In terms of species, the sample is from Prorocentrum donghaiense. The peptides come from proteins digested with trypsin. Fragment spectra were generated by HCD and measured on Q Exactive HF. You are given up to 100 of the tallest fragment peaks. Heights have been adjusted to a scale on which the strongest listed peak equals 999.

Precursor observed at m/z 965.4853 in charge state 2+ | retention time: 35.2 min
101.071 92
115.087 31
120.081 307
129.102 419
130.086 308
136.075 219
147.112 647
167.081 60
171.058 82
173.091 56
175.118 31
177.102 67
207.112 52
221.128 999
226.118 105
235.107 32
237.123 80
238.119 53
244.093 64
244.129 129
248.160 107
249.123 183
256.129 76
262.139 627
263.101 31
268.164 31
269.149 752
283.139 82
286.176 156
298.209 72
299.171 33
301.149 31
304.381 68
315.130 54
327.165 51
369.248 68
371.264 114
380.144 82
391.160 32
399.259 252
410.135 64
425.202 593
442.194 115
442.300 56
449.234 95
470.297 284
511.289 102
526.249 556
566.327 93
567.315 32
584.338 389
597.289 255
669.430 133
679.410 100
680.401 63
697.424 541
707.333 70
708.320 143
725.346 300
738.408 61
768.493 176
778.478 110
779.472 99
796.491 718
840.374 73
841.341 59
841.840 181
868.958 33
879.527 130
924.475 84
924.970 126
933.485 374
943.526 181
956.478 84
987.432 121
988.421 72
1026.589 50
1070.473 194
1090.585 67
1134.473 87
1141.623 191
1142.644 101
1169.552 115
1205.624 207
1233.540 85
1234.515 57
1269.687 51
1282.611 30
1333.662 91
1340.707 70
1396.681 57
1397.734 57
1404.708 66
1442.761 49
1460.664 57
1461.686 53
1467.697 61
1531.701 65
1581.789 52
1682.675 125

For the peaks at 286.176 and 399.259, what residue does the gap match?
The difference is 113.083, which corresponds to leucine or isoleucine (L/I), residue mass 113.084.

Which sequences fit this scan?
E[Methyl]K[Methyl]LANLVM[Oxidation]FDQATYDK
Conf.: probable
Close rivals: none

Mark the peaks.
ion	m/z
imm(Q)	101.071
imm(F)	120.081
y1-18	129.102
y1-17	130.086
imm(Y)	136.075
y1	147.112
internal-AT	173.091
internal-FD-28	235.107
internal-DQ	244.093
y2-18	244.129
y2	262.139
internal-FD	263.101
b2-18	268.164
b2-17	269.149
internal-QAT-18	283.139
b2	286.176
internal-LAN	299.171
internal-QAT	301.149
internal-DQA	315.130
a3	371.264
internal-TYD	380.144
internal-FDQ	391.160
b3	399.259
internal-M[Oxidation]FD	410.135
y3	425.202
a4	442.300
b4	470.297
y4	526.249
b5-18	566.327
b5-17	567.315
b5	584.338
y5	597.289
a6	669.430
b6-18	679.410
b6-17	680.401
b6	697.424
y6-18	707.333
y6-17	708.320
y6	725.346
a7	768.493
b7-18	778.478
b7-17	779.472
b7	796.491
y7	840.374
b8-64	879.527
p-64(2+)	933.485
b8	943.526
p-18(2+)	956.478
y8	987.432
b9-64	1026.589
y9-64	1070.473
b9	1090.585
y9	1134.473
b10-64	1141.623
y10-64	1169.552
b10	1205.624
y10	1233.540
b11-64	1269.687
b12	1404.708
y12	1460.664
y13	1531.701